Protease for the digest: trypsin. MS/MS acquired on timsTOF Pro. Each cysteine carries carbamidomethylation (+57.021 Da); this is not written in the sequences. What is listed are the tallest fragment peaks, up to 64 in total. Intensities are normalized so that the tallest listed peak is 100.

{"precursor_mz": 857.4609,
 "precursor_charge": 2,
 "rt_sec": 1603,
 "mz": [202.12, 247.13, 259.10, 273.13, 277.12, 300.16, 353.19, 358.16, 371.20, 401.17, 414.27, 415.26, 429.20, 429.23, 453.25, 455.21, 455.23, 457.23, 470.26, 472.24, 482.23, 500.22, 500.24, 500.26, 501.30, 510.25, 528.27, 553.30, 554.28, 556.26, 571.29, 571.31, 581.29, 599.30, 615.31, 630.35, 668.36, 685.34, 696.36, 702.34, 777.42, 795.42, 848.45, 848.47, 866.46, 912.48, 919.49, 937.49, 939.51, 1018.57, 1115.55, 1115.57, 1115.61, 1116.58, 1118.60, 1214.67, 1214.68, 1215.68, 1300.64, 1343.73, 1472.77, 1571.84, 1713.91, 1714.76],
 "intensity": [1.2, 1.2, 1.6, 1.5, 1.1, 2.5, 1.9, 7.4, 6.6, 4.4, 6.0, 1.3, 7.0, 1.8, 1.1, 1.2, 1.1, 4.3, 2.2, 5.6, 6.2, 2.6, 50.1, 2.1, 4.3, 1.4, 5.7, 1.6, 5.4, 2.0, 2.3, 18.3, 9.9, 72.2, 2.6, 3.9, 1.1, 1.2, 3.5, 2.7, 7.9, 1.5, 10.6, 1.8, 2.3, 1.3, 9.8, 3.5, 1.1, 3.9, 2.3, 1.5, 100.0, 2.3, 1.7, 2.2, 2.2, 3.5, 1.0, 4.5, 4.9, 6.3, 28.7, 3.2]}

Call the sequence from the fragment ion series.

The uncharged mass of the precursor at m/z 857.4609 (2+) is 1712.907 Da.

Reading the y ions from the C-terminus, with water plus a proton (19.018) as the start:
y? 414.27: +395.25 = a gap, not read here
y? 501.30: +87.03 = S
y? 630.35: +129.05 = E
y? 777.42: +147.07 = F
y? 848.45: +71.03 = A
y? 919.49: +71.04 = A
y? 1018.57: +99.08 = V
y? 1115.61: +97.04 = P
y? 1214.68: +99.07 = V
y? 1343.73: +129.05 = E
y? 1472.77: +129.04 = E
y? 1571.84: +99.07 = V
From the final y ion to the whole peptide (MH+): 142.07 = perhaps A + A

The b series goes from the N-terminus, and its starting value is a proton (1.007):
b? 371.20: +370.19 = a gap, not read here
b? 500.24: +129.04 = E
b? 599.30: +99.06 = V
b? 696.36: +97.06 = P
b? 795.42: +99.06 = V
b? 866.46: +71.04 = A
b? 937.49: +71.03 = A
b? 1300.64: +363.15 = a gap, not read here
Delta mass, final b ion to full peptide (MH+ minus water): 395.26 = a gap, not read here

These singly charged ions give only part of the sequence: {142.07}VEEVPVAAFES{395.25}.

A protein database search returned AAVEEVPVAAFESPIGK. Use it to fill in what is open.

AA accounts for the 142.07 gap (calc. 142.074).
PIGK accounts for the 395.25 gap (calc. 395.253).
Whole peptide: calculated 1712.899 Da, measured 1712.907.

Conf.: very strong, 99%
Labelled peaks:
mz,ion
1115.61,y11
599.30,b6
500.24,b5
1713.91,parent
571.31,a6
848.45,y8
581.29,b6-H2O
919.49,y9
777.42,y7
358.16,internal VEE
429.20,internal AVEE
371.20,b4
1571.84,y15
482.23,b5-H2O
414.27,y4
472.24,a5
1472.77,y14
1343.73,y13
457.23,internal VEEV
501.30,y5
1018.57,y10
630.35,y6
696.36,b7
937.49,b10
866.46,b9
1214.68,y12
353.19,b4-H2O
259.10,internal EE
795.42,b8
277.12,internal FE
1300.64,b13